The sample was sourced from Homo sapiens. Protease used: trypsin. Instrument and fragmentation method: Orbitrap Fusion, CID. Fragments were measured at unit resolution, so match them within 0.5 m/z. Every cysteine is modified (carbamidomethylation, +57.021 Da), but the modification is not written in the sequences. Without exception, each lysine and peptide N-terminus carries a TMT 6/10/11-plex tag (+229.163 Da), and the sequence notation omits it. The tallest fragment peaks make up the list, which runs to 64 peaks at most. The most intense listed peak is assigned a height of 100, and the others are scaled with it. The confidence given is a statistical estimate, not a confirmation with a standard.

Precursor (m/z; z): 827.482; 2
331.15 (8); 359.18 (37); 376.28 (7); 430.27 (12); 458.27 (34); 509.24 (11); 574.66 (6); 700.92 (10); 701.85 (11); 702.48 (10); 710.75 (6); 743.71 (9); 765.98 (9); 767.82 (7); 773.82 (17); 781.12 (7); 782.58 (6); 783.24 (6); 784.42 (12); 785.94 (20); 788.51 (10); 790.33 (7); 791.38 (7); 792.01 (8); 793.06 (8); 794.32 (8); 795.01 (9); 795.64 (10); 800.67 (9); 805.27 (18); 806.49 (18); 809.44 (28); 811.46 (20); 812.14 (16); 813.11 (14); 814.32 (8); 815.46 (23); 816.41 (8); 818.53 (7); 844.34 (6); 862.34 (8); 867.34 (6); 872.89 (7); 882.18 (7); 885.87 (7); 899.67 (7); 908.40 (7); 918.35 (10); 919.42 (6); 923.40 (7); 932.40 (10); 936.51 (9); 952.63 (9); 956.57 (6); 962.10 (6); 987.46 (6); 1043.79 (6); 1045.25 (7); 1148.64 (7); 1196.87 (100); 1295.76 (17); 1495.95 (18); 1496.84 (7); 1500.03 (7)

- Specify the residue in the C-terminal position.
  R = arginine.

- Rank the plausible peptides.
  EVPFFSVLLFAR
Assignment confidence: 0.99

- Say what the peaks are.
  y7+ (805.27), y8+ (952.63), y10+ (1196.87), y11+ (1295.76), b1+ (359.18), b2+ (458.27), b4+ (702.48), b6+ (936.51), b8+ (1148.64), y3-NH3+ (376.28), y7-NH3+ (788.51), a1+ (331.15), a2+ (430.27), p-H2O++ (818.53)

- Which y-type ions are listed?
  y7, y8, y10 and y11.

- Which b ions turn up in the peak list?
  b1, b2, b4, b6 and b8.

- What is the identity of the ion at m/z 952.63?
  The peak at m/z 952.63 belongs to y8+, i.e. the last 8 residues (FSVLLFAR), charge 1+.